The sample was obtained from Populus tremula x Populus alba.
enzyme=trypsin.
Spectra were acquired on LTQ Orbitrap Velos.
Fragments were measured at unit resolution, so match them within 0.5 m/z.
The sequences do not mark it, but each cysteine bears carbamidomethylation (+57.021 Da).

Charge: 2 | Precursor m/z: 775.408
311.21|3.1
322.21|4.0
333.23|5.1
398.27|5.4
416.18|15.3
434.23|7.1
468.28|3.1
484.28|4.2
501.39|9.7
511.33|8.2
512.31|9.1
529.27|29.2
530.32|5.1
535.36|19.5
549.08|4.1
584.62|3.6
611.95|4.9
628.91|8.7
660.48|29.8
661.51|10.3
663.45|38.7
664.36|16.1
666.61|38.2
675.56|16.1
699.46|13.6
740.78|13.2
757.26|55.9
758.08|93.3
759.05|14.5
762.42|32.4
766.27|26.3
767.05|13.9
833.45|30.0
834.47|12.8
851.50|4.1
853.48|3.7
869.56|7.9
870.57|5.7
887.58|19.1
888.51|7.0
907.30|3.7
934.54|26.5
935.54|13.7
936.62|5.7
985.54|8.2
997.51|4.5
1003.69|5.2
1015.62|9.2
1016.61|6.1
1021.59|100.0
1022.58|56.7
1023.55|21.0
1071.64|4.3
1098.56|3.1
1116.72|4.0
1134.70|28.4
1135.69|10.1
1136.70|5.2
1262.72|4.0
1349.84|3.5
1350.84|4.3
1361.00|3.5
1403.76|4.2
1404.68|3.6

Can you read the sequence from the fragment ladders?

The precursor appears at m/z 775.408 with charge 2+; its neutral mass is 1548.801 Da.

y series (read from the C-terminus; start 19.018, water plus a proton):
y? 333.23: +314.21 = a gap that could be K/Q + W
y? 434.23: +101.00 = T
y? 535.36: +101.13 = T
y? 663.45: +128.09 = K/Q
y? 762.42: +98.97 = V
y? 833.45: +71.03 = A
y? 934.54: +101.09 = T
y? 1021.59: +87.05 = S
y? 1134.70: +113.11 = L/I
y? 1262.72: +128.02 = K/Q
y? 1349.84: +87.12 = S
Gap between the last y ion and the whole peptide (MH+): 199.97 = a gap that could be A + E, or L/I + S, or T + V

From the N-terminus, the b series, with one proton (1.007) as its origin:
b? 416.18: +415.17 = an open gap
b? 529.27: +113.09 = L/I
b? 887.58: +358.31 = an open gap
b? 1015.62: +128.04 = K/Q
b? 1403.76: +388.14 = an open gap
Step from the last b ion to MH+ less water: 128.04 = K/Q

Across the two ladders, b 1403.76 to the complement of y 333.23: 186.17 = a gap that could be W, or A + D, or E + G, or S + V

Combined: [199.97 Da]S(K/Q)LSTAV(K/Q)TT[186.17 Da](K/Q). These steps give only the mass of each gap. Mass does not tell L from I, so L stands for either.

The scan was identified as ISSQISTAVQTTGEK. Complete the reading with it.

199.97 = IS (calculated 200.116)
186.17 = GE (calculated 186.064)
Whole peptide: calculated 1548.800 Da, measured 1548.801.

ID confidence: confident
Peak annotations:
| m/z | ion |
|---|---|
| 1021.59 | y10 |
| 1022.58 | y10 13C |
| 663.45 | y6 |
| 666.61 | y13-H2O++ |
| 762.42 | y7 |
| 833.45 | y8 |
| 529.27 | b5 |
| 1134.70 | y11 |
| 934.54 | y9 |
| 766.27 | p-H2O++ |
| 535.36 | y5 |
| 887.58 | b9 |
| 664.36 | y6 13C |
| 675.56 | y13++ |
| 416.18 | b4 |
| 935.54 | y9 13C |
| 699.46 | b7-H2O |
| 834.47 | y8 13C |
| 1135.69 | y11 13C |
| 501.39 | a5 |
| 1015.62 | b10 |
| 512.31 | b5-NH3 |
| 511.33 | b5-H2O |
| 869.56 | b9-H2O |
| 434.23 | y4 |
| 888.51 | b9 13C |
| 1016.61 | b10 13C |
| 398.27 | b4-H2O |
| 1003.69 | y10-H2O |
| 530.32 | b5 13C |
| 333.23 | y3 |
| 997.51 | b10-H2O |
| 1403.76 | b14 |
| 1262.72 | y12 |
| 1404.68 | b14 13C |
| 1349.84 | y13 |
| 1098.56 | b11-H2O |